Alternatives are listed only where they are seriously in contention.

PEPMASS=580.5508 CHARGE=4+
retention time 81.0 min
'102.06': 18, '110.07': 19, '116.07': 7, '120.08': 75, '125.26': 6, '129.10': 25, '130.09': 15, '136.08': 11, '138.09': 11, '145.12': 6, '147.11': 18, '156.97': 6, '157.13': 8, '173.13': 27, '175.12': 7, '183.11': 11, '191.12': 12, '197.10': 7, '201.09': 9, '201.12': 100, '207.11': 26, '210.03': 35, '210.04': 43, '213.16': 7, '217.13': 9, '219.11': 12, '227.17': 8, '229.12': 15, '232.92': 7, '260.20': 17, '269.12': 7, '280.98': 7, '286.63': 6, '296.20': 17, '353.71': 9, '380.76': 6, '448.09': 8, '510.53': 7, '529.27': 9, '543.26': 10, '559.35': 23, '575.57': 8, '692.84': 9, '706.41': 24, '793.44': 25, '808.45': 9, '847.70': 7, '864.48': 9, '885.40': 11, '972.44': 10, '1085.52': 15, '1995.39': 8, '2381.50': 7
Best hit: LSLGFGGHMNAIEGAASFAEVLK (prob. 0.90)
Chemical formula: C104H163N27O31S
Calculated mass: 2318.1729 Da
Cleavages seen: 9 of 22
Protein's organism: Bacillus subtilis
Order taken from the database: L1-S2, L3-A11, I12-G14, A19-V21
Labelled peaks:
102.06,imm E
110.07,imm H
120.08,imm F
129.10,y(1)-H2O
130.09,y(1)-NH3
147.11,y(1)
173.13,a(2)
183.11,b(2)-H2O
191.12,internal FA-CO
201.09,internal AE
201.12,b(2)
213.16,internal VL
219.11,internal FA
229.12,internal EV
260.20,y(2)
296.20,b(3)-H2O
353.71,y(6)^2
543.26,b(11)^2
559.35,y(5)
692.84,b(14)^2
706.41,y(6)
793.44,y(7)
864.48,y(8)
1085.52,b(11)

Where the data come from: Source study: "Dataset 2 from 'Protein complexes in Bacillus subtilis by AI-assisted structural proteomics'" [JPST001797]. Sample organism: Bacillus subtilis subsp. subtilis str. 168. Whole-cell crosslinking mass spectrometry maps protein-protein interactions in Bacillus subtilis. Cells were crosslinked in suspension with the cleavable crosslinker DSSO, lysed, and this dataset covers the cell debris (insoluble) proteome, digested, enriched and fractionated by strong cation exchange and peptide size exclusion chromatography. Interactions were used to validate AlphaFold-Multimer structural models. Conditions of this sample: strain: 168; material: cell debris (insoluble fraction); treatment: in-cell crosslinking with DSSO; fraction: SCX 5, SEC 7. The peptides come from proteins digested with trypsin. Recorded on Q Exactive HF.